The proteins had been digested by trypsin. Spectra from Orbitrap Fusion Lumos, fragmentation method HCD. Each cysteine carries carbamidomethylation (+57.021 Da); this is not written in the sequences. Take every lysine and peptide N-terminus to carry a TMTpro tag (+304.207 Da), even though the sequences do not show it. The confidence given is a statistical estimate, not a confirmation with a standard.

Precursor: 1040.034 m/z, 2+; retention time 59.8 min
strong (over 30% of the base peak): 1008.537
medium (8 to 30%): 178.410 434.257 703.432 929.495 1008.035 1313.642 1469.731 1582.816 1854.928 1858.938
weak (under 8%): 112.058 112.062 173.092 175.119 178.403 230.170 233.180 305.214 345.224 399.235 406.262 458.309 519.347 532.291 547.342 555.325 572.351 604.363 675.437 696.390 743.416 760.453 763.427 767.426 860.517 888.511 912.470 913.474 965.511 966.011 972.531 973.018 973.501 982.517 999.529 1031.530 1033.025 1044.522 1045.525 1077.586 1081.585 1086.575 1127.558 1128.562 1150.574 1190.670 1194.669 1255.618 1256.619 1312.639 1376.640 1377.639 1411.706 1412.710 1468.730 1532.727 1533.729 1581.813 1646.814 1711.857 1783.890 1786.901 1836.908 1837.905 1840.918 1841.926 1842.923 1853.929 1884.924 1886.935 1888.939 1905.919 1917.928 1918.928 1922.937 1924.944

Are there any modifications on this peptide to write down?
Yes, it is modified: oxidation on M7.

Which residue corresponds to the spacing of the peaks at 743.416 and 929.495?
It works out to 186.079, which fits tryptophan (W) (residue mass 186.079).

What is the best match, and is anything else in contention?
1. ELGVGQM(ox)DWGNNLGLR (almost certain)

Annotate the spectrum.
175.119 -> y1 | 345.224 -> y3 | 458.309 -> y4 | 572.351 -> y5 | 743.416 -> y7 | 929.495 -> y8 | 1044.522 -> y9 | 1376.640 -> y12 | 1532.727 -> y14 | 434.257 -> b1 | 547.342 -> b2 | 604.363 -> b3 | 703.432 -> b4 | 760.453 -> b5 | 888.511 -> b6 | 1150.574 -> b8 | 555.325 -> y5-NH3 | 912.470 -> y8-NH3 | 1127.558 -> y10-CH4SO | 1255.618 -> y11-CH4SO | 1312.639 -> y12-CH4SO | 1411.706 -> y13-CH4SO | 1468.730 -> y14-CH4SO | 1581.813 -> y15-CH4SO | 1086.575 -> b8-CH4SO | 1886.935 -> b15-H2O | 406.262 -> a1 | 519.347 -> a2 | 675.437 -> a4 | 860.517 -> a6 | 1008.035 -> parent-CH4SO(2+) | 1031.530 -> parent-NH3(2+) | 305.214 -> whole tag | 913.474 -> y8-NH3 iso1 | 1045.525 -> y9 iso1 | 1128.562 -> y10-CH4SO iso1 | 1256.619 -> y11-CH4SO iso1